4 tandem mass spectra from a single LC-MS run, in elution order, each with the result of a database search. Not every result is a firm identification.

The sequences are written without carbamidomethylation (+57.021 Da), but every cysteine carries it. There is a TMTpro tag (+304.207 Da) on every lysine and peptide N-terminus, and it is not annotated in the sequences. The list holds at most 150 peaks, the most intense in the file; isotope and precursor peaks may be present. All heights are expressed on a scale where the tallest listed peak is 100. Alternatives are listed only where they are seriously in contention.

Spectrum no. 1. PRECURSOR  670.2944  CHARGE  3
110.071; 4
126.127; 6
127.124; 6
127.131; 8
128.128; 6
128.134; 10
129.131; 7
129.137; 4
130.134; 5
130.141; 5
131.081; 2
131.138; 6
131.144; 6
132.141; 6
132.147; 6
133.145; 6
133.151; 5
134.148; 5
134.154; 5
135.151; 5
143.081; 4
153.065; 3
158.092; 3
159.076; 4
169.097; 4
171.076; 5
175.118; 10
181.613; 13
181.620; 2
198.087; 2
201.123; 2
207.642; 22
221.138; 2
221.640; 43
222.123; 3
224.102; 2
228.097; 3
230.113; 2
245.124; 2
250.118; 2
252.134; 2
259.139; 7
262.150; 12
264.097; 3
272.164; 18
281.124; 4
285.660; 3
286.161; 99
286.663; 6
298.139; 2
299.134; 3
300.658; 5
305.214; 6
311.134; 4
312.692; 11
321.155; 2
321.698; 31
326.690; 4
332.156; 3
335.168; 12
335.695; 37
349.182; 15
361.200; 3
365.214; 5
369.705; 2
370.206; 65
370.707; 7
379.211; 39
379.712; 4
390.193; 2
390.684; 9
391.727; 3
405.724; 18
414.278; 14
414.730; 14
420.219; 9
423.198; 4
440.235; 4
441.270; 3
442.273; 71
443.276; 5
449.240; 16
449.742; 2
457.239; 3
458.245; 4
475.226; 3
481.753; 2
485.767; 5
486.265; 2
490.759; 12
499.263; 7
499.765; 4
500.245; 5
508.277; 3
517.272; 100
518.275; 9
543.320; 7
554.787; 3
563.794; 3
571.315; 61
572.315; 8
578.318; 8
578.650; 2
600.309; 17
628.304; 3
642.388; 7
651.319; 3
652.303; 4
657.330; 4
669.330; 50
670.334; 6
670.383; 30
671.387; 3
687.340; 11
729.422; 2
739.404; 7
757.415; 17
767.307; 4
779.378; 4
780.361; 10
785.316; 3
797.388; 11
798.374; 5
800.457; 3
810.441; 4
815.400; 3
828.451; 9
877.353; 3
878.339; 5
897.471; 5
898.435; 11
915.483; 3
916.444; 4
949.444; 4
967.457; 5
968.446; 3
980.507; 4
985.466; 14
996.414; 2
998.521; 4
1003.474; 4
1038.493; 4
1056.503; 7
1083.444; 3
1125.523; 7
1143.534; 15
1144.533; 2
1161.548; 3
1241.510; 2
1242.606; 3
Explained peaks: 175.12 [y1 +R], 262.15 [y2 +S], 349.18 [y3 +S], 420.22 [y4 +A], 517.27 [y5 +P], 259.14 [y5(2+)], 785.32 [y7 +ST[Phospho]], 442.27 [b1 +H], 221.64 [b1(2+)], 571.32 [b2 +E], 286.16 [b2(2+)], 335.70 [b3(2+) +V], 757.42 [b4 +S], 379.21 [b4(2+)], 828.45 [b5 +A], 414.73 [b5(2+)], 158.09 [y1-17], 245.12 [y2-17], 332.16 [y3-17], 499.26 [y5-18], 500.25 [y5-17], 600.31 [y6-98], 300.66 [y6-98(2+)], 687.34 [y7-98], 767.31 [y7-18], 815.40 [y8-98], 916.44 [y9-98], 996.41 [y9-18], 1083.44 [y10-98], 1241.51 [y12-98], 326.69 [b3-18(2+)], 739.40 [b4-18], 370.21 [b4-18(2+)], 810.44 [b5-18], 405.72 [b5-18(2+)], 897.47 [b6-98], 449.24 [b6-98(2+)], 998.52 [b7-98], 563.79 [b8-98(2+)], 414.28 [a1], 543.32 [a2], 642.39 [a3], 729.42 [a4], 800.46 [a5], 131.08 [int. SA-28], 159.08 [int. SA], 169.10 [int. PA], 230.11 [int. TQ], 110.07 [immonium H], 305.21 [cleaved tag], 126.13 [reporter ion], 127.12 [reporter ion], 127.13 [reporter ion], 128.13 [reporter ion], 128.13 [reporter ion], 129.13 [reporter ion], 129.14 [reporter ion], 130.13 [reporter ion], 130.14 [reporter ion], 131.14 [reporter ion], 131.14 [reporter ion], 132.14 [reporter ion], 132.15 [reporter ion], 133.15 [reporter ion], 133.15 [reporter ion], 134.15 [reporter ion], 134.15 [reporter ion], 135.15 [reporter ion], 286.66 [b2(2+) iso1], 370.71 [b4-18(2+) iso1], 379.71 [b4(2+) iso1], 443.28 [b1 iso1], 449.74 [b6-98(2+) iso1], 518.28 [y5 iso1], 572.32 [b2 iso1]
Possible sequences:
1. HEVSAS[Phospho]TQST[Phospho]PASSR (confidence 0.85)
2. HEVSAST[Phospho]QST[Phospho]PASSR (confidence 0.10)
Same sequence; the site is what is uncertain.
Precursor mass error: -0.5 ppm

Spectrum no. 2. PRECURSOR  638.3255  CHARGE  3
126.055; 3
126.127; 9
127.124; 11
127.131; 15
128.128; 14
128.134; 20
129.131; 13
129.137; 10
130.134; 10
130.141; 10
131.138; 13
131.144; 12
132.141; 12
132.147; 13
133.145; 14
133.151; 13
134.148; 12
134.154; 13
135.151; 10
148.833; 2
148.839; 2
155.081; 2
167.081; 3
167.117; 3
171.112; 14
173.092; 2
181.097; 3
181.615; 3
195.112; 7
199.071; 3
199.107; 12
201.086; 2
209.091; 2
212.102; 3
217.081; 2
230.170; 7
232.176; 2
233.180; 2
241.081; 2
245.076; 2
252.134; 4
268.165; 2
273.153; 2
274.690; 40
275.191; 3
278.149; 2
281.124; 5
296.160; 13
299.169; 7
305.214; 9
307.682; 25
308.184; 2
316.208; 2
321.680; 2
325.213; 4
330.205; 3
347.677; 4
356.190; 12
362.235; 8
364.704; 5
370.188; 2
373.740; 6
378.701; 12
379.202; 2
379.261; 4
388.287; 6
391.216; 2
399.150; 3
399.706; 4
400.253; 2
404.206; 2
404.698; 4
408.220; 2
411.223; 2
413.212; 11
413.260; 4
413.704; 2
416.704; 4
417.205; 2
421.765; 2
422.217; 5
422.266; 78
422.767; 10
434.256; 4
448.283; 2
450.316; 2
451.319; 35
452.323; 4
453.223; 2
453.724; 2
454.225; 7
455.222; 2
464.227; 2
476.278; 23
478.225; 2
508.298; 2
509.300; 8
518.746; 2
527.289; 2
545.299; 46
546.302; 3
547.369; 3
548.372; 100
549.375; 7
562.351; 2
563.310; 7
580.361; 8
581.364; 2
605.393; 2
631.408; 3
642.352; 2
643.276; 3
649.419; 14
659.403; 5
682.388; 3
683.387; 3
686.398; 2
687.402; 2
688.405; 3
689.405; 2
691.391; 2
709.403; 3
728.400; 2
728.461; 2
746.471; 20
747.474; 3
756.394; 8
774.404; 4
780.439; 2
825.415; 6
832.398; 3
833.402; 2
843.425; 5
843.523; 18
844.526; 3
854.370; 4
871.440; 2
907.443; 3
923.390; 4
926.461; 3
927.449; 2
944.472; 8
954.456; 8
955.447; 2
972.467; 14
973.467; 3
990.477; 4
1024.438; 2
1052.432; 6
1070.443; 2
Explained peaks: 451.32 [y1 +K], 548.37 [y2 +P], 274.69 [y2(2+)], 649.42 [y3 +T], 325.21 [y3(2+)], 746.47 [y4 +P], 373.74 [y4(2+)], 843.52 [y5 +P], 422.27 [y5(2+)], 362.24 [b1 +G], 476.28 [b2 +N], 643.28 [b3 +S[Phospho]], 854.37 [b5 +PN], 1070.44 [b7 +SE], 631.41 [y3-18], 316.21 [y3-18(2+)], 728.46 [y4-18], 413.26 [y5-18(2+)], 545.30 [b3-98], 642.35 [b4-98], 756.39 [b5-98], 843.43 [b6-98], 923.39 [b6-18], 972.47 [b7-98], 1052.43 [b7-18], 448.28 [a2], 167.12 [int. PP-28], 171.11 [int. PT-28], 181.10 [int. PT-18], 195.11 [int. PP], 199.07 [int. SE-18], 199.11 [int. PT], 212.10 [int. PN], 217.08 [int. SE], 278.15 [int. PPT-18], 296.16 [int. PPT], 305.21 [cleaved tag], 126.13 [reporter ion], 127.12 [reporter ion], 127.13 [reporter ion], 128.13 [reporter ion], 128.13 [reporter ion], 129.13 [reporter ion], 129.14 [reporter ion], 130.13 [reporter ion], 130.14 [reporter ion], 131.14 [reporter ion], 131.14 [reporter ion], 132.14 [reporter ion], 132.15 [reporter ion], 133.15 [reporter ion], 133.15 [reporter ion], 134.15 [reporter ion], 134.15 [reporter ion], 135.15 [reporter ion], 275.19 [y2(2+) iso1], 422.77 [y5(2+) iso1], 452.32 [y1 iso1], 546.30 [b3-98 iso1], 549.38 [y2 iso1], 747.47 [y4 iso1], 844.53 [y5 iso1], 973.47 [b7-98 iso1]
Possible sequences:
1. GNS[Phospho]PNSEPPTPK (confidence 0.99)
Precursor mass error: -2.2 ppm

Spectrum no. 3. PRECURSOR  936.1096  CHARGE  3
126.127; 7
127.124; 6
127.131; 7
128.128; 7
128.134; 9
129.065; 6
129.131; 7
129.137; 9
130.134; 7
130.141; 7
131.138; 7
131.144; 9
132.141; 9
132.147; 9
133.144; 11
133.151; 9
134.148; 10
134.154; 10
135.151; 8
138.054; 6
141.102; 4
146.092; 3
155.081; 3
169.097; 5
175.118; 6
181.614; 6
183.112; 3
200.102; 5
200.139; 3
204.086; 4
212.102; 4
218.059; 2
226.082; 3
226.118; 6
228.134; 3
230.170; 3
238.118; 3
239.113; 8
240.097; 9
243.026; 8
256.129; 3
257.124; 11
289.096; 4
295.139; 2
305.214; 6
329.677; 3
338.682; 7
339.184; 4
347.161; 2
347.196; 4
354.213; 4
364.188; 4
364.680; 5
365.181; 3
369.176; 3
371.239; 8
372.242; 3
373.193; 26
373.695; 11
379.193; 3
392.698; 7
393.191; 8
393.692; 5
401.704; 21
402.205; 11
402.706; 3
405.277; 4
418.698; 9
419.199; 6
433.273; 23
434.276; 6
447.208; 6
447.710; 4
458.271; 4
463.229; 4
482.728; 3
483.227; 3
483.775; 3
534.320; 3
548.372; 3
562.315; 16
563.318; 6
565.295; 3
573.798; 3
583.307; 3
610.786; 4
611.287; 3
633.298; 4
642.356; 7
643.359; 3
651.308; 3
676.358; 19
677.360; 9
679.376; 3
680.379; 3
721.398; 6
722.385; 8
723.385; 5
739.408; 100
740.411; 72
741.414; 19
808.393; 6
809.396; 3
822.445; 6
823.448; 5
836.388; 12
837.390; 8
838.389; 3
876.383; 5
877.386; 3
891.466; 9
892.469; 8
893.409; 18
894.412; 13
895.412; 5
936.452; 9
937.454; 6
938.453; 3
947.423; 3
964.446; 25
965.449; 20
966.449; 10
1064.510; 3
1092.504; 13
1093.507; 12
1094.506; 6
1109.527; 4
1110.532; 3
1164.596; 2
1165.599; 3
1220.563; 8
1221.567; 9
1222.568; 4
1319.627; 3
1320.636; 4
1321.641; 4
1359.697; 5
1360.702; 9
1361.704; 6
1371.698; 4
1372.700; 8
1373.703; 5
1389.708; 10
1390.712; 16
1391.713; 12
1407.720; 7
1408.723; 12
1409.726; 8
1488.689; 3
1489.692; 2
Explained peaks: 175.12 [y1 +R], 371.24 [y3 +PV], 458.27 [y4 +S], 642.36 [y6 +PS], 739.41 [y7 +P], 433.27 [b1 +Q], 562.32 [b2 +E], 676.36 [b3 +N], 836.39 [b4 +C], 893.41 [b5 +G], 964.45 [b6 +A], 1092.50 [b7 +Q], 1220.56 [b8 +Q], 1319.63 [b9 +V], 354.21 [y3-17], 721.40 [y7-18], 722.39 [y7-17], 822.45 [y8-98], 1164.60 [y12-98], 1389.71 [y15-98], 876.38 [b5-17], 947.42 [b6-17], 405.28 [a1], 534.32 [a2], 808.39 [a4], 936.45 [a6], 1064.51 [a7], 129.07 [int. GA], 141.10 [int. PA-28], 155.08 [int. GP], 169.10 [int. PA], 200.10 [int. AQ], 200.14 [int. QV-28], 212.10 [int. GPG], 218.06 [int. CG], 226.12 [int. PAG], 228.13 [int. QV], 238.12 [int. PGT-18], 256.13 [int. PGT], 257.12 [int. QQ], 289.10 [int. CGA], 369.18 [int. PPSS], 565.30 [int. PPSSPV], 305.21 [cleaved tag], 126.13 [reporter ion], 127.12 [reporter ion], 127.13 [reporter ion], 128.13 [reporter ion], 128.13 [reporter ion], 129.13 [reporter ion], 129.14 [reporter ion], 130.13 [reporter ion], 130.14 [reporter ion], 131.14 [reporter ion], 131.14 [reporter ion], 132.14 [reporter ion], 132.15 [reporter ion], 133.14 [reporter ion], 133.15 [reporter ion], 134.15 [reporter ion], 134.15 [reporter ion], 135.15 [reporter ion], 372.24 [y3 iso1], 434.28 [b1 iso1], 563.32 [b2 iso1], 643.36 [y6 iso1], 677.36 [b3 iso1], 723.39 [y7-17 iso1], 740.41 [y7 iso1], 741.41 [y7 iso2], 809.40 [a4 iso1], 823.45 [y8-98 iso1], 837.39 [b4 iso1], 838.39 [b4 iso2], 877.39 [b5-17 iso1], 894.41 [b5 iso1], 895.41 [b5 iso2], 937.45 [a6 iso1], 938.45 [a6 iso2], 965.45 [b6 iso1], 966.45 [b6 iso2], 1093.51 [b7 iso1], 1094.51 [b7 iso2], 1165.60 [y12-98 iso1], 1221.57 [b8 iso1], 1222.57 [b8 iso2], 1320.64 [b9 iso1], 1321.64 [b9 iso2], 1390.71 [y15-98 iso1], 1391.71 [y15-98 iso2]
Possible sequences:
1. QENCGAQQVPAGPGTST[Phospho]PPSSPVR (confidence 0.90)
2. QENCGAQQVPAGPGTS[Phospho]TPPSSPVR (confidence 0.05)
Same sequence; the site is what is uncertain.
Precursor mass error: -0.3 ppm

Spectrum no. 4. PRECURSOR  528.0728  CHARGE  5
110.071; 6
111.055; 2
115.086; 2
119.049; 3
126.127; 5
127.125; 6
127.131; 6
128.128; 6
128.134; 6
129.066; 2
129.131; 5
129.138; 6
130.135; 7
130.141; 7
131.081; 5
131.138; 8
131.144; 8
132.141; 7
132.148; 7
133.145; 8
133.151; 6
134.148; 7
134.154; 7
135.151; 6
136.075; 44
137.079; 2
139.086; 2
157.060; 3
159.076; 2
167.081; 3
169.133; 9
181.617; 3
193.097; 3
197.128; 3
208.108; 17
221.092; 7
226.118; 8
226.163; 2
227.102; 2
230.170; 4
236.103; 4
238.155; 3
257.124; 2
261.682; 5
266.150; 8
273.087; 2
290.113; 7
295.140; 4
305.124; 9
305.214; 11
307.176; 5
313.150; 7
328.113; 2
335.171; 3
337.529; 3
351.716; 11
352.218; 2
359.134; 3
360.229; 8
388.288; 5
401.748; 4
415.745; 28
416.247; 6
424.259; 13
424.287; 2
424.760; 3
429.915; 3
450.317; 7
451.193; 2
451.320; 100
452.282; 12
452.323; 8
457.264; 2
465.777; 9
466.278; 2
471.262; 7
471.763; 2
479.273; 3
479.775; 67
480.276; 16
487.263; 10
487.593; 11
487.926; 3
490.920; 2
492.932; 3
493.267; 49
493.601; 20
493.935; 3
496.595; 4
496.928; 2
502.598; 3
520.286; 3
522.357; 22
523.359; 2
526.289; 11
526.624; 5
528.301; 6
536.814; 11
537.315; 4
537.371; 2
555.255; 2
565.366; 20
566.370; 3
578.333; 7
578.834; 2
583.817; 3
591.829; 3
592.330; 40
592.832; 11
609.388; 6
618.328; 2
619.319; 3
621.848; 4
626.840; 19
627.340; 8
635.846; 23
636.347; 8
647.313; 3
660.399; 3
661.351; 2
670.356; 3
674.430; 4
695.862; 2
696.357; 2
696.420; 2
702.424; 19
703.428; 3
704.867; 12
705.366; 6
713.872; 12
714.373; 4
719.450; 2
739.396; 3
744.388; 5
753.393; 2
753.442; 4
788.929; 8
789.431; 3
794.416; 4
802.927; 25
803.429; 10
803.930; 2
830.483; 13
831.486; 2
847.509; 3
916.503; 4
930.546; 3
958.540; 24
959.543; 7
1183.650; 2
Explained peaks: 451.32 [y1 +K], 226.16 [y1(2+)], 522.36 [y2 +A], 261.68 [y2(2+)], 609.39 [y3 +S], 696.42 [y4 +S], 753.44 [y5 +G], 916.50 [y6 +Y], 452.28 [b1 +F], 565.37 [b2 +I], 702.42 [b3 +H], 351.72 [b3(2+)], 830.48 [b4 +Q], 415.75 [b4(2+)], 958.54 [b5 +Q], 479.78 [b5(2+)], 1183.65 [b7 +PQ], 592.33 [b7(2+)], 635.85 [b8(2+) +S], 471.26 [b5-17(2+)], 583.82 [b7-17(2+)], 626.84 [b8-18(2+)], 670.36 [b9-98(2+)], 713.87 [b10-98(2+)], 424.29 [a1], 537.37 [a2], 674.43 [a3], 930.55 [a5], 131.08 [int. SA-28], 159.08 [int. SA], 169.13 [int. PV-28], 193.10 [int. YG-28], 197.13 [int. PV], 221.09 [int. YG], 226.12 [int. QP], 257.12 [int. QQ], 295.14 [int. PQS-18], 313.15 [int. PQS], 110.07 [immonium H], 136.08 [immonium Y], 305.21 [cleaved tag], 126.13 [reporter ion], 127.13 [reporter ion], 127.13 [reporter ion], 128.13 [reporter ion], 128.13 [reporter ion], 129.13 [reporter ion], 129.14 [reporter ion], 130.14 [reporter ion], 130.14 [reporter ion], 131.14 [reporter ion], 131.14 [reporter ion], 132.14 [reporter ion], 132.15 [reporter ion], 133.15 [reporter ion], 133.15 [reporter ion], 134.15 [reporter ion], 134.15 [reporter ion], 135.15 [reporter ion], 137.08 [immonium Y iso1], 352.22 [b3(2+) iso1], 416.25 [b4(2+) iso1], 452.32 [y1 iso1], 471.76 [b5-17(2+) iso1], 480.28 [b5(2+) iso1], 523.36 [y2 iso1], 566.37 [b2 iso1], 592.83 [b7(2+) iso1], 627.34 [b8-18(2+) iso1], 636.35 [b8(2+) iso1], 703.43 [b3 iso1], 714.37 [b10-98(2+) iso1], 831.49 [b4 iso1], 959.54 [b5 iso1]
Possible sequences:
1. FIHQQPQSS[Phospho]SPVYGSSAK (confidence 0.35)
2. FIHQQPQSSS[Phospho]PVYGSSAK (confidence 0.35)
3. FIHQQPQS[Phospho]SSPVYGSSAK (confidence 0.30)
Same sequence; the site is what is uncertain.

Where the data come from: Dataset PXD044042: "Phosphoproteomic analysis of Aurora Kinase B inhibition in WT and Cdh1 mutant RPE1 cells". The sample was prepared from Homo sapiens. Urea lysis, reduction/alkylation, LysC/trypsin digestion, TMT16 labelling, pooling, Fe-NTA phosphopeptide enrichment, StageTip desalting; hrMS2 on Orbitrap Eclipse (flow-through fractionated by basic reverse phase for RTS-SPS-MS3). The proteins underwent trypsin digestion. Fragmentation: HCD; instrument: Orbitrap Eclipse.